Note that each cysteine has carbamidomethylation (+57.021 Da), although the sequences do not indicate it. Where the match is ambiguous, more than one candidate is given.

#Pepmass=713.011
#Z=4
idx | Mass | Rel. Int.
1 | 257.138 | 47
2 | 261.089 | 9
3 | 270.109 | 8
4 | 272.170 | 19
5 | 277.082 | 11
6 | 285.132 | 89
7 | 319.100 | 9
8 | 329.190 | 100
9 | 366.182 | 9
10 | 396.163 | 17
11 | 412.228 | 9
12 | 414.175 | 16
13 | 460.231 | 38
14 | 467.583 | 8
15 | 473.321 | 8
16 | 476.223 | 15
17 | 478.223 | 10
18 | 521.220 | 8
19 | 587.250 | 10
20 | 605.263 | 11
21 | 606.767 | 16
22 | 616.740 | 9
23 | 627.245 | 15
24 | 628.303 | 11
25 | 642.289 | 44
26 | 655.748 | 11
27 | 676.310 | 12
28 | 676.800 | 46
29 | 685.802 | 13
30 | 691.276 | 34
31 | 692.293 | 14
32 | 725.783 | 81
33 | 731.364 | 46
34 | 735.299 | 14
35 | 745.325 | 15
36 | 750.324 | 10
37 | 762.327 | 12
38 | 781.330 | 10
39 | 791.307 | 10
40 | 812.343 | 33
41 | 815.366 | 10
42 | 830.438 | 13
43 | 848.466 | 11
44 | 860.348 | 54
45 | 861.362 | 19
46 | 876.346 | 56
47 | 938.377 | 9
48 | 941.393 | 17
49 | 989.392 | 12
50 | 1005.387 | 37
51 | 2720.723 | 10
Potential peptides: {"HFESTGRAS(+79.97)AEGASMM(+15.99)EDS(+79.97)SEM(+15.99)GPR": 0.45, "HFESTGRAS(+79.97)AEGASM(+15.99)MEDS(+79.97)SEM(+15.99)GPR": 0.35, "HFES(+79.97)TGRASAEGASM(+15.99)MEDS(+79.97)SEM(+15.99)GPR": 0.10}
Peak labels under the best match: a2 at 257.138, y2 at 272.170, internal M(+15.99)E at 277.082, b2 at 285.132, y3 at 329.190, b3-H2O at 396.163, y4-CH4SO at 412.228, b3 at 414.175, y4 at 476.223, b9-H3PO4²⁺ at 478.223, y5-H2O at 587.250, y5 at 605.263, b12-H3PO4²⁺ at 606.767, b11²⁺ at 627.245, y6-CH4SO at 628.303, b13-H3PO4²⁺ at 642.289, b12²⁺ at 655.748, b14-H3PO4²⁺ at 685.802, b13²⁺ at 691.276, y6 at 692.293, b14-H2O²⁺ at 725.783, b15-H2O²⁺ at 791.307, b7 at 815.366, y8-H3PO4 at 876.346, y9-H3PO4 at 1005.387

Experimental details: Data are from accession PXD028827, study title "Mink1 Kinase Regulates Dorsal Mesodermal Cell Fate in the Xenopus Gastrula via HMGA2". Sample source (organism): Xenopus tropicalis. Conditions of this sample: material: whole embryo lysate, soluble fraction; genotype: mink1 crispant; treatment: Cas9 with mink1 sgRNA injection; time: stage 11.5. For these measurements the instrument was LTQ Orbitrap Elite.